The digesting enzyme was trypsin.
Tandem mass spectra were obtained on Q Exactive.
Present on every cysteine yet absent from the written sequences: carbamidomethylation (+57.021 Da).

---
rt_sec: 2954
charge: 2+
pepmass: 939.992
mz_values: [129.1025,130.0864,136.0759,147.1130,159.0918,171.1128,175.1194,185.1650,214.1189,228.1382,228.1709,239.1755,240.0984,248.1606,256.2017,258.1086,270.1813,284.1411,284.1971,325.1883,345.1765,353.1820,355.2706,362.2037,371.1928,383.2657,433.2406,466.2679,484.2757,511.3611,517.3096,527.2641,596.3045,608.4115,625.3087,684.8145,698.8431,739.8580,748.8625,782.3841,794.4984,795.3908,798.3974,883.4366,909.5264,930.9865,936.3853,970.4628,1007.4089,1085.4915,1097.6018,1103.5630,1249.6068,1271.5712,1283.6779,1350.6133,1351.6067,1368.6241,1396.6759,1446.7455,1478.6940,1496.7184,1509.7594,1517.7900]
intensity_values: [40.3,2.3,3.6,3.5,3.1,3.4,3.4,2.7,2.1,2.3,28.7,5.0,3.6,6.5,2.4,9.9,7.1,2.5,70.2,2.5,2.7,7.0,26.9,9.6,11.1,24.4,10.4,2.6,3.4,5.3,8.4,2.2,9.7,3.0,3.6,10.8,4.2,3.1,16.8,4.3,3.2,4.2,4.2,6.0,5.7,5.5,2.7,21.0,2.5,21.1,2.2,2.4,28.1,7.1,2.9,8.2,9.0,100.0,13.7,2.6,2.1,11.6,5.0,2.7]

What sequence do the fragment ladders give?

The precursor ion at m/z 939.992 carries charge 2+, so its neutral mass is 1877.969 Da.

Series: y; read from: C-terminus; start: water plus a proton (19.018):
y1 147.1130: +128.0952 = K
y2 248.1606: +101.0476 = T
y3 362.2037: +114.0431 = N
y4 433.2406: +71.0369 = A
y5 596.3045: +163.0639 = Y
y6 782.3841: +186.0796 = W
y7 883.4366: +101.0525 = T
y8 970.4628: +87.0262 = S
y9 1085.4915: +115.0287 = possibly D
y10 1271.5712: +186.0797 = W
y11 1368.6241: +97.0529 = P
y12 1496.7184: +128.0943 = K
What is left from the last y ion to MH+: 382.26 = a gap, left open

Stepping through the b ions from the N-terminus, beginning from a proton (1.007):
b2 171.1128: +170.1055 = a gap that fits A + V, or G + L/I (order open)
b3 284.1971: +113.0843 = L/I
b4 383.2657: +99.0686 = V
b5 511.3611: +128.0954 = K
b6 608.4115: +97.0504 = P
b7 794.4984: +186.0869 = W
b8 909.5264: +115.0280 = possibly D
b10 1097.6018: +188.0754 = a gap that fits G + M, or S + T (order open)
b11 1283.6779: +186.0761 = W
b12 1446.7455: +163.0676 = Y
b13 1517.7900: +71.0445 = A
Delta (MH+ - H2O - last b): 343.18 = a gap, left open

Reading, N- to C-terminus: <gap 170.1055>LVKPW<gap 115.0280>STWYANTK (unresolved stretches are given as masses). Each L may be isoleucine.

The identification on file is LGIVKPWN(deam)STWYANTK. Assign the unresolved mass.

170.1055: LG, 170.106 by calculation
115.0280: N(deam), 115.027 by calculation
Peptide mass: 1877.968 Da (calculated).

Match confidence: 99%
Fragment annotation: 129.1025 = y1-H2O; 130.0864 = y1-NH3; 136.0759 = imm. Y; 147.1130 = y1; 159.0918 = imm. W; 171.1128 = b2; 228.1709 = internal VK; 248.1606 = y2; 256.2017 = a3; 270.1813 = internal GIV; 284.1411 = internal PW; 284.1971 = b3; 345.1765 = y3-NH3; 355.2706 = a4; 362.2037 = y3; 383.2657 = b4; 433.2406 = y4; 511.3611 = b5; 527.2641 = internal KPWN(deam); 596.3045 = y5; 608.4115 = b6; 684.8145 = y11^2+; 739.8580 = y12-H2O^2+; 748.8625 = y12^2+; 782.3841 = y6; 794.4984 = b7; 798.3974 = y13^2+; 883.4366 = y7; 909.5264 = b8; 930.9865 = precursor-H2O^2+; 970.4628 = y8; 1085.4915 = y9; 1097.6018 = b10; 1271.5712 = y10; 1283.6779 = b11; 1350.6133 = y11-H2O; 1351.6067 = y11-NH3; 1368.6241 = y11; 1446.7455 = b12; 1496.7184 = y12; 1517.7900 = b13